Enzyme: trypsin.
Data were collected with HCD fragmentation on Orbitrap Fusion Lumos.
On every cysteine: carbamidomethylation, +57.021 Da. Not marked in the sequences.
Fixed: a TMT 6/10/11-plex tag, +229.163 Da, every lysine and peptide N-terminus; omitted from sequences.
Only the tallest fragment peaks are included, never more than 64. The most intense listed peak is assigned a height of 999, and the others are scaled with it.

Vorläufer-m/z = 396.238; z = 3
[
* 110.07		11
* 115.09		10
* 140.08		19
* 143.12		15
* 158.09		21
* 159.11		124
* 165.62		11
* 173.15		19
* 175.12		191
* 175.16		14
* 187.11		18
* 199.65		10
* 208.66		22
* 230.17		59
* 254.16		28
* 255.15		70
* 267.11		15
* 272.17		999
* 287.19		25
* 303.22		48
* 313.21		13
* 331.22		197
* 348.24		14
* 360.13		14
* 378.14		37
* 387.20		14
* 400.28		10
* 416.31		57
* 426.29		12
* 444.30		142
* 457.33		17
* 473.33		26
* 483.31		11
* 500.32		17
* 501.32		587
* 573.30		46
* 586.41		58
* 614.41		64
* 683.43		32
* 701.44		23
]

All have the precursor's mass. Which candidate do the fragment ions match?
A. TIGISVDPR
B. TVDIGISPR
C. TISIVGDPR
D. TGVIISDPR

Choice A (TIGISVDPR). Matched b and y ions: 9 for A, 3 for B, 5 for C and 4 for D.

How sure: firm
Assigned peaks: y1-NH3 158.09, int(SV-CO) 159.11, y1 175.12, int(SV) 187.11, intact tag 230.17, y2-H2O 254.16, y2-NH3 255.15, y2 272.17, a1 303.22, b1 331.22, y3 387.20, a2 416.31, b2-H2O 426.29, b2 444.30, a3 473.33, b3-H2O 483.31, b3 501.32, y5 573.30, a4 586.41, b4 614.41, b5-H2O 683.43, b5 701.44